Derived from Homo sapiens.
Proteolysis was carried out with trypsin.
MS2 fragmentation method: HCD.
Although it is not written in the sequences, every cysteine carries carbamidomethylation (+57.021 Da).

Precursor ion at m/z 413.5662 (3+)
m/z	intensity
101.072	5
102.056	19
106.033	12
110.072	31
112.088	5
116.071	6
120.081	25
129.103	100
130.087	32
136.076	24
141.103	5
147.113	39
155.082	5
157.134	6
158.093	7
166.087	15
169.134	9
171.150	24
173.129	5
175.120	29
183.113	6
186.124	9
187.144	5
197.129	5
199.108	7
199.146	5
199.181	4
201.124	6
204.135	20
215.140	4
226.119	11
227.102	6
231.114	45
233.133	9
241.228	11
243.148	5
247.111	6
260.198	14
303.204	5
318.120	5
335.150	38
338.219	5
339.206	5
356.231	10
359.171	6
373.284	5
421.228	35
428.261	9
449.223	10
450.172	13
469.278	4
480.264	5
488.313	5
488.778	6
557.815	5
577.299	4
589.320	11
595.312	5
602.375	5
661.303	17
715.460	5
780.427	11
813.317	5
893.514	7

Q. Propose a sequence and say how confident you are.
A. {"VVM[+15.9949]LGKEYVGK": "99%"}

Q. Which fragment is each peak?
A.
147.113 y_1
204.135 y_2
303.204 y_3
595.312 y_5
780.427 y_7
893.514 y_8
199.146 b_2
129.103 y_1-18
130.087 y_1-17
186.124 y_2-18
577.299 y_5-18
171.150 a_2
102.056 imm. E
136.076 imm. Y